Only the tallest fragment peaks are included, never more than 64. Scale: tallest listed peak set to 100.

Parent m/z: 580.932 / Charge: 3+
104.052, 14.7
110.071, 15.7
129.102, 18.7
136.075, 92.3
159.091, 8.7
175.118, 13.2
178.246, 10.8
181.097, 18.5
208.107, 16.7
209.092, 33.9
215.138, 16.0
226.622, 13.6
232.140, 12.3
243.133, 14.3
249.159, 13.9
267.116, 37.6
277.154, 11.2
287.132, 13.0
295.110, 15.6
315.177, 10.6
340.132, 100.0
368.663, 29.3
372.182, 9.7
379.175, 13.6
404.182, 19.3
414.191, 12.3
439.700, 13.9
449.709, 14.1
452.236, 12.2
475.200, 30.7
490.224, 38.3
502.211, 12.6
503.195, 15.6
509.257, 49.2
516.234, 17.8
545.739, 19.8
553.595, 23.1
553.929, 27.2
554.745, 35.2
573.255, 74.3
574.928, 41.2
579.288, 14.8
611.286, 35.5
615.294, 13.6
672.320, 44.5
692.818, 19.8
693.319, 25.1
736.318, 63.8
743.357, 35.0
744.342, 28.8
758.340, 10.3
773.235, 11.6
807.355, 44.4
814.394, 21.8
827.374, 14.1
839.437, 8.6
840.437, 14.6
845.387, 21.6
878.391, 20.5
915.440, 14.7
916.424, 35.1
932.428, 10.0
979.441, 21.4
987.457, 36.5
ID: QPMYLETAAYGHM[+15.9949]GR, 0.99
Backbone bonds with an ion: 13 of 14
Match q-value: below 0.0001
Measured neutral mass: 1739.774 Da
Stretches of unproven order: Q1-P2
Ion assignments: 104.052 is immonium M | 110.071 is immonium H | 136.075 is immonium Y | 175.118 is y1 | 208.107 is b2-H2O | 209.092 is b2-NH3 | 215.138 is int. LE-CO | 232.140 is y2 | 243.133 is int. LE | 249.159 is int. YL-CO | 267.116 is int. MY-CO | 277.154 is int. YL | 287.132 is y5^2 | 295.110 is int. MY | 315.177 is y3-CH4SO | 340.132 is b3-NH3 | 368.663 is y6^2 | 372.182 is y7-CH4SO^2 | 379.175 is y3 | 404.182 is y7^2 | 439.700 is y8^2 | 452.236 is y4-CH4SO | 490.224 is y9^2 | 502.211 is b4-H2O | 503.195 is b4-NH3 | 509.257 is y5-CH4SO | 516.234 is y4 | 545.739 is y10-H2O^2 | 554.745 is y10^2 | 573.255 is y5 | 574.928 is p-H2O^3 | 579.288 is y11-CH4SO^2 | 611.286 is y11^2 | 615.294 is b5-H2O | 672.320 is y6-CH4SO | 692.818 is y12^2 | 693.319 is y12^2+i | 736.318 is y6 | 743.357 is y7-CH4SO | 744.342 is b6-H2O | 758.340 is y13^2 | 807.355 is y7 | 814.394 is y8-CH4SO | 845.387 is b7-H2O | 878.391 is y8 | 915.440 is y9-CH4SO | 916.424 is b8-H2O | 979.441 is y9 | 987.457 is b9-H2O

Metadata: The material is from Prevotella intermedia ATCC 25611 = DSM 20706. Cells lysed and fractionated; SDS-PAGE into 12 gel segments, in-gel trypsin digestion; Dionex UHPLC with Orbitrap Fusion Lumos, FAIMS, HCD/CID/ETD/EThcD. Experimental condition: strain: ATCC 25611. Proteins were proteolysed with trypsin. Run on Orbitrap Fusion Lumos.